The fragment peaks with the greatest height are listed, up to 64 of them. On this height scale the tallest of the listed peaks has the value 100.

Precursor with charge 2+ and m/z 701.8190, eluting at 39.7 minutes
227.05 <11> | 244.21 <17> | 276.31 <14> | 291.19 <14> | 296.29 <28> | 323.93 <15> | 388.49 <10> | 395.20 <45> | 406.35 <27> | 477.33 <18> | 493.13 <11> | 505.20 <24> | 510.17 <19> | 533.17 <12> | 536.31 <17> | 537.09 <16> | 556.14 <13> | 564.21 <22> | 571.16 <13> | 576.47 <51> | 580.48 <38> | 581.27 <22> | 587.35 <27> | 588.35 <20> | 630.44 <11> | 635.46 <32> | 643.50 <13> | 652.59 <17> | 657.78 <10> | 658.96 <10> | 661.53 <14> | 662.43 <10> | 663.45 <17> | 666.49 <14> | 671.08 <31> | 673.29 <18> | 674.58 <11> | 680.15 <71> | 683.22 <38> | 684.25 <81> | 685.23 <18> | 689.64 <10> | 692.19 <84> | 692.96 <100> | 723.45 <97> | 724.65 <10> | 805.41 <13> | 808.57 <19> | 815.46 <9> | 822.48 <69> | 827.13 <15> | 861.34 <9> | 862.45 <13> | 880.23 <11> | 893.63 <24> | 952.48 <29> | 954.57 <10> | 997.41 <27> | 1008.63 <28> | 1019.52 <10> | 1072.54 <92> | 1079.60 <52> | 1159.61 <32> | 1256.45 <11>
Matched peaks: 291.19: y3, 406.35: y4, 505.20: y5, 576.47: y6, 723.45: y7, 822.48: y8, 893.63: y9, 1008.63: y10, 1079.60: y11, 323.93: b2, 395.20: b3, 510.17: b4, 680.15: b6, 997.41: b9, 1256.45: b12, 805.41: y8-NH3, 296.29: a2, 692.96: precursor-H2O++
Match: C[Carbamidomethyl]YADAVFAVN[Deamidated]GSK
Certainty: almost certain, 98%
Matched intensity: 42% | Backbone bonds with an ion: 10 of 12 | Measured neutral mass: 1401.623 Da | Order taken from the database: C1-Y2, G11-S12

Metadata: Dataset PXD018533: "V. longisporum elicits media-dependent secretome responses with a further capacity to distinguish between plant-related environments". The sample was prepared from Verticillium longisporum. The digesting enzyme was trypsin. Mass spectrometer: LTQ Orbitrap Velos. Fragmentation method: CID. Expect fragment mass errors of up to 0.5 m/z.